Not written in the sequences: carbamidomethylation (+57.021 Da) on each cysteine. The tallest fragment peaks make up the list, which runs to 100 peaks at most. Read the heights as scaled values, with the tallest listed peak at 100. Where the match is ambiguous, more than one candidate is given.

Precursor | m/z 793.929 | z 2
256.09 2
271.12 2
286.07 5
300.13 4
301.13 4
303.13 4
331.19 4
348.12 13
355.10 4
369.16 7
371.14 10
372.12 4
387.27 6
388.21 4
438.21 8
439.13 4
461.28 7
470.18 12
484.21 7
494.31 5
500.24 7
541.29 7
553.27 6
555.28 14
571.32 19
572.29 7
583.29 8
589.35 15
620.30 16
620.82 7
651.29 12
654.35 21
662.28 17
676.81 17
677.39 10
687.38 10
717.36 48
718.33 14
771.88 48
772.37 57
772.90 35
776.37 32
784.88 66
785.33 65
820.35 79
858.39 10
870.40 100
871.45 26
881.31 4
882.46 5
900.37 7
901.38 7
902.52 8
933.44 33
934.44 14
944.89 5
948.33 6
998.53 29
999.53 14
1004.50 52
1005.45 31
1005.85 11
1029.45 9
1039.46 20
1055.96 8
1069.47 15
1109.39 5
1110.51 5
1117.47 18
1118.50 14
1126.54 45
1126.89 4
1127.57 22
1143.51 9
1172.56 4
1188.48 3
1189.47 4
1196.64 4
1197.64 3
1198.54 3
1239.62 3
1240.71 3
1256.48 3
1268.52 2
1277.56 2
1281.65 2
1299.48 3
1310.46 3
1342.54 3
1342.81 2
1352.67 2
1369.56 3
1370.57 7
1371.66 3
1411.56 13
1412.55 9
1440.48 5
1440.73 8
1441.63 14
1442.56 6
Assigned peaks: 331.19 is y3, 387.27 is y7++, 870.40 is y8, 998.53 is y9, 1069.47 is y10, 1126.54 is y11, 620.30 is y12++, 676.81 is y13++, 348.12 is b3, 461.28 is b4, 589.35 is b6, 717.36 is b7, 1256.48 is b12, 1369.56 is b13, 1440.73 is b14, 500.24 is b5-H2O, 571.32 is b6-H2O, 784.88 is precursor-H2O++, 718.33 is b7 13C, 871.45 is y8 13C, 999.53 is y9 13C
Call: SFLLGAQPEQANLAK
Confidence: 0.99
Mods: none | Explained intensity: 34% | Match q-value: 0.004 | Neutral mass: 1585.843 Da | Residues the ladder does not order: S1-F2, E9-N12

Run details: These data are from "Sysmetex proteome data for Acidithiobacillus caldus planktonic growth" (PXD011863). In terms of species, the sample is from Acidithiobacillus caldus. The digest was prepared with trypsin. Data were collected on LTQ Orbitrap Elite. MS2 resolution: low (0.5 m/z tolerance).